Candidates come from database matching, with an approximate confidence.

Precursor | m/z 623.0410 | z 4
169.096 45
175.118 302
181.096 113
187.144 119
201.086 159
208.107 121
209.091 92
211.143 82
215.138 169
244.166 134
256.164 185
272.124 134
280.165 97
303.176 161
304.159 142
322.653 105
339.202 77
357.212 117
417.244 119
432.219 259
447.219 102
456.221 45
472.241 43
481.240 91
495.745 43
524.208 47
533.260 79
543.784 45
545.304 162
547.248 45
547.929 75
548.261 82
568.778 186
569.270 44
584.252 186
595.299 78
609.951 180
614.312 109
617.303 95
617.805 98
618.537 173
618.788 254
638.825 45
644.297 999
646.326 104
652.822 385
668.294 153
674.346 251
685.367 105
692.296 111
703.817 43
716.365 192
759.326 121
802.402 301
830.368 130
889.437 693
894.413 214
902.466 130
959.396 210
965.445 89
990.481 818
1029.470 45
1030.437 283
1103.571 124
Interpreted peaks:
mz,ion
175.118,y1 +R
304.159,y2 +E
432.219,y3 +Q
547.248,y4 +D
644.297,y5 +P
322.653,y5(2+)
759.326,y6 +D
830.368,y7 +A
959.396,y8 +E
1030.437,y9 +A
584.252,y10(2+) +H
668.294,y12(2+) +PA
703.817,y13(2+) +A
456.221,b4
1029.470,b20(2+)
208.107,b2-H2O
209.091,b2-NH3
595.299,b5-NH3
894.413,b8-NH3
447.219,b8-H2O(2+)
965.445,b9-NH3
533.260,b10-H2O(2+)
568.778,b11-H2O(2+)
569.270,b11-NH3(2+)
617.303,b12-H2O(2+)
617.805,b12-NH3(2+)
652.822,b13-H2O(2+)
618.537,precursor-H2O(4+)
618.788,precursor-NH3(4+)
169.096,internal AP
201.086,internal AE
272.124,internal AEA
First choice: QPVMRPSDATAPAHAEADPDQER
Confidence: 0.99
Modifications: none | Monoisotopic mass: 2488.1401 Da | Share of listed intensity explained: 51% | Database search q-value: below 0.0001 | Observed mass: 2488.135 Da

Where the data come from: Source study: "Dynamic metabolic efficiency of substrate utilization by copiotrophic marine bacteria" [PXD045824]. Organisms in this study: Alteromonas macleodii and Ruegeria pomeroyi DSS-3. For digestion, trypsin was used. MS instrument: Orbitrap Fusion.